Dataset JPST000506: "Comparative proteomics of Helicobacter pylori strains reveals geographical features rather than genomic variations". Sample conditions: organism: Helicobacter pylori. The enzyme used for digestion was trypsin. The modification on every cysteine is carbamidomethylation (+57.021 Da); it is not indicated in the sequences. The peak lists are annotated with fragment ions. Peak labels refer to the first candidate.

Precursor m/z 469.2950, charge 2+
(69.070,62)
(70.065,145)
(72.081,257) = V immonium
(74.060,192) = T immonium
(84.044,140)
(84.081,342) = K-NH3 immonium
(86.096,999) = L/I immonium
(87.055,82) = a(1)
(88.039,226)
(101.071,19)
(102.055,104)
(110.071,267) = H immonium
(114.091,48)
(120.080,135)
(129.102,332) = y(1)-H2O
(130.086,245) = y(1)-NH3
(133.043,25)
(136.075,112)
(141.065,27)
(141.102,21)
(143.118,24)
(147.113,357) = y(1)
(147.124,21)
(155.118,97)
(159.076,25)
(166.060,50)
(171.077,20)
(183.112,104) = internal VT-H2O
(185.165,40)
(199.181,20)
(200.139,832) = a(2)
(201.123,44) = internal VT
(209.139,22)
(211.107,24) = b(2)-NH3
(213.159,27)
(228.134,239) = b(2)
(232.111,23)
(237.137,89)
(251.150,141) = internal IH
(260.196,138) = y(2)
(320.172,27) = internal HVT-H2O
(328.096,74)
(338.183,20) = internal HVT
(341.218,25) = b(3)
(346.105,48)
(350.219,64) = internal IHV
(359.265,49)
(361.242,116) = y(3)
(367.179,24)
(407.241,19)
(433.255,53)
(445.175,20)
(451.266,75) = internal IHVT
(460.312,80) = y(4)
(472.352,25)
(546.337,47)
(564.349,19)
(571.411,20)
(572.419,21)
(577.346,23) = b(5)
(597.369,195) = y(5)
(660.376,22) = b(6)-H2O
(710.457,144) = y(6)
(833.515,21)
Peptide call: NLIHVTIK
Confidence: near certain, 99%
Theoretical neutral mass: 936.5757 Da; Error: -0.2 ppm; Matched intensity: 73%; Bond coverage: 6 of 7; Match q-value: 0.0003; Species: Helicobacter pylori; Measured neutral mass: 936.575 Da; Residues the ladder does not order: N1-L2